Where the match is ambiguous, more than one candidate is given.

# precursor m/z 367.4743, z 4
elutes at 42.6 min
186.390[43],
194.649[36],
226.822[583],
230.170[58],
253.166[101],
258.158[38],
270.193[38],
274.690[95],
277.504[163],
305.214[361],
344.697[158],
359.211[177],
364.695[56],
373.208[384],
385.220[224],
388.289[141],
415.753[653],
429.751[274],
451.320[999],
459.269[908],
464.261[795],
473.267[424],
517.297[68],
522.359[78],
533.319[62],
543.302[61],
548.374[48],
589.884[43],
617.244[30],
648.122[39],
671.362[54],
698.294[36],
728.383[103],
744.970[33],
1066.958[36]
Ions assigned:
451.320: y1 +K(tmtpro)
522.359: y2 +A
270.193: b2 +IR
385.220: b3 +D
344.697: b5++ +FR
373.208: b6++ +G
429.751: b7++ +L
473.267: b8++ +S
533.319: y7-NH3++
253.166: b2-NH3
671.362: b5-NH3
728.383: b6-NH3
364.695: b6-NH3++
464.261: b8-H2O++
305.214: intact tag
Proposed sequence: IRDFRGLSAK(tmtpro)
Chance of being right: 99%
Close rivals: none
Modifications: a TMTpro tag on K10
Theoretical neutral mass: 1465.8690 Da
Matched intensity: 56%
Neutral mass: 1465.868 Da

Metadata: Protease for the digest: trypsin. Instrument: Orbitrap Fusion Lumos.